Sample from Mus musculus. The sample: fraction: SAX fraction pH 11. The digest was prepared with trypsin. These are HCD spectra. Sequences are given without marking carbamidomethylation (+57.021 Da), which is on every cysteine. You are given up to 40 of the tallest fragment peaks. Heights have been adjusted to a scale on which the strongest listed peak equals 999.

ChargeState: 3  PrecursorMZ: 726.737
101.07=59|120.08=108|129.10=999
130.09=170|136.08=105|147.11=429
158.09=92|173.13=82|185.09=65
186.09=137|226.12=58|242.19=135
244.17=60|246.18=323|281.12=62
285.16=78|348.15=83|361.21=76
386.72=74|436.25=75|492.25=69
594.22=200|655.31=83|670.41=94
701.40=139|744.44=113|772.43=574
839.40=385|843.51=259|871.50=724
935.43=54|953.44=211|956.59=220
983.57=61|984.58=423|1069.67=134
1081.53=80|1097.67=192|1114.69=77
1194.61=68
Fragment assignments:
147.11	y1 +K
246.18	y2 +V
361.21	y3 +D
492.25	y4 +M
655.31	y5 +Y
839.40	y7 +PS
953.44	y8 +N
1081.53	y9 +K
1194.61	y10 +L
701.40	b7
772.43	b8 +A
386.72	b8^2+
871.50	b9 +V
436.25	b9^2+
984.58	b10 +I
1097.67	b11 +L
670.41	b13^2+ +KN
129.10	y1-H2O
130.09	y1-NH3
935.43	y8-H2O
173.13	a2
744.44	a8
843.51	a9
956.59	a10
1069.67	a11
185.09	internal PS
242.19	internal LK
348.15	internal PSY
594.22	internal PSYMD
136.08	Imm-Y
Match: TVRTTAAAVILKNPSYMDVK (prob. 99%)
Modifications: none | Theoretical neutral mass: 2177.1878 Da | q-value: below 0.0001 | Protein: Microsomal triglyceride transfer protein large subunit (Mttp, O08601) | Residues: 538-557 | Protein's organism: Mus musculus | Neutral mass: 2177.189 Da | Residues whose order the peaks leave open: T1-A7, P14-S15